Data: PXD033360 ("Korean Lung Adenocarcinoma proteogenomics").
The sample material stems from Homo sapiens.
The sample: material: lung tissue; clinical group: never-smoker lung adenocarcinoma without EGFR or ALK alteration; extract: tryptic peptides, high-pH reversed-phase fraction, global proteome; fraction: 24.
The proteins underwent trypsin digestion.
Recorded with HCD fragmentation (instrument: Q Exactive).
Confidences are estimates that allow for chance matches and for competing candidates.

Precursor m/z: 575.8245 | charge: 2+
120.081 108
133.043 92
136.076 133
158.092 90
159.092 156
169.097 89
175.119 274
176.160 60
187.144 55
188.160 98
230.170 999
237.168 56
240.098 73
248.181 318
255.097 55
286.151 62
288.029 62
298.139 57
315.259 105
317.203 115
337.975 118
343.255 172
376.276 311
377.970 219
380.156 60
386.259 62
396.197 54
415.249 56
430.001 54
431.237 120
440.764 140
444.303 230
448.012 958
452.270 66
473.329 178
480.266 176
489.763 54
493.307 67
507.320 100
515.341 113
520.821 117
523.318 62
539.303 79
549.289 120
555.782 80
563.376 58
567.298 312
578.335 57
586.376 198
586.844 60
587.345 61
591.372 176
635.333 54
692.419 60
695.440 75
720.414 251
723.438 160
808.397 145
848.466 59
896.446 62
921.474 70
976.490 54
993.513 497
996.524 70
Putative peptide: [TMT6plex]-LTFEQQR [98%]
Modified residues: a TMT 6/10/11-plex tag on the N-terminus
Chemical formula: C48[13C]4H84N13[15N]O15
Intensity explained: 31%
Backbone bonds with an ion: 6 of 6
Protein match: Cell cycle progression protein 1 (CCPG1, Q9ULG6)
Position in protein: 438-444
Order taken from the database: none
Peak labels: 175.119 = y1 +R | 431.237 = y3 +QQ | 808.397 = y6 +TFE | 343.255 = b1 +[TMT6plex]-L | 444.303 = b2 +T | 591.372 = b3 +F | 720.414 = b4 +E | 848.466 = b5 +Q | 158.092 = y1-NH3 | 286.151 = y2-NH3 | 315.259 = a1 | 563.376 = a3 | 692.419 = a4 | 120.081 = F immonium | 230.170 = whole tag